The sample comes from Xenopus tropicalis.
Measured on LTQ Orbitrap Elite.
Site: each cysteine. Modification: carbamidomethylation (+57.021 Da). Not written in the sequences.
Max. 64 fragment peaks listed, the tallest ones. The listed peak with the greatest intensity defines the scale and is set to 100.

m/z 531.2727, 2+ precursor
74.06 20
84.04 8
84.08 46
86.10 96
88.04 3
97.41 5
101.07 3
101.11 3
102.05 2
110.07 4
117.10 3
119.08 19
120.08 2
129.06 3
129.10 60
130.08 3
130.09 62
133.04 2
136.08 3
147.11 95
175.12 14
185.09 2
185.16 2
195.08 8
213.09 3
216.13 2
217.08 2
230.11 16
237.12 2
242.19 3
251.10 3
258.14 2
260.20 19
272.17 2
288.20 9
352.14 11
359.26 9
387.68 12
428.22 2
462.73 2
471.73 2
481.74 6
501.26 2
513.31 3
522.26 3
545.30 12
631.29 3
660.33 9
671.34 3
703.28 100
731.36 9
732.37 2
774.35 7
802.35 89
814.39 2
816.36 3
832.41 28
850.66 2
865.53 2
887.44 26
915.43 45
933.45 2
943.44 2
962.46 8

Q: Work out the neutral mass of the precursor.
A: The neutral mass is 1060.531 Da, from (m/z − 1.00728) × 2.

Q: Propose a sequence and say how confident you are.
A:
* KLT[Phospho]LS[Phospho]VLK (good)

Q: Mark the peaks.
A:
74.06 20 none
84.04 8 none
84.08 46 imm(K-NH3)
86.10 96 imm(L/I)
88.04 3 none
97.41 5 none
101.07 3 none
101.11 3 a1
102.05 2 none
110.07 4 none
117.10 3 none
119.08 19 none
120.08 2 none
129.06 3 none
129.10 60 y1-H2O
130.08 3 none
130.09 62 y1-NH3
133.04 2 none
136.08 3 none
147.11 95 y1
175.12 14 none
185.09 2 none
185.16 2 none
195.08 8 none
213.09 3 none
216.13 2 none
217.08 2 none
230.11 16 none
237.12 2 none
242.19 3 b2
251.10 3 none
258.14 2 none
260.20 19 y2
272.17 2 none
288.20 9 none
352.14 11 b5^2+
359.26 9 y3
387.68 12 none
428.22 2 none
462.73 2 none
471.73 2 none
481.74 6 none
501.26 2 none
513.31 3 none
522.26 3 p-H2O^2+
545.30 12 none
631.29 3 none
660.33 9 none
671.34 3 none
703.28 100 b5
731.36 9 none
732.37 2 none
774.35 7 a6
802.35 89 b6
814.39 2 none
816.36 3 none
832.41 28 none
850.66 2 none
865.53 2 none
887.44 26 a7
915.43 45 b7
933.45 2 y7
943.44 2 none
962.46 8 none

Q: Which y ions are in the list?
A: y1, y2, y3 and y7.

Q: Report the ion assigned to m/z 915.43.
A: mz=915.43; ion=b7; description=the first 7 residues (KLTLSVL), charge 1+

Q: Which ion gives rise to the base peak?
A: The annotation at m/z 703.28 is b5, which stands for the first 5 residues (KLTLS), charge 1+.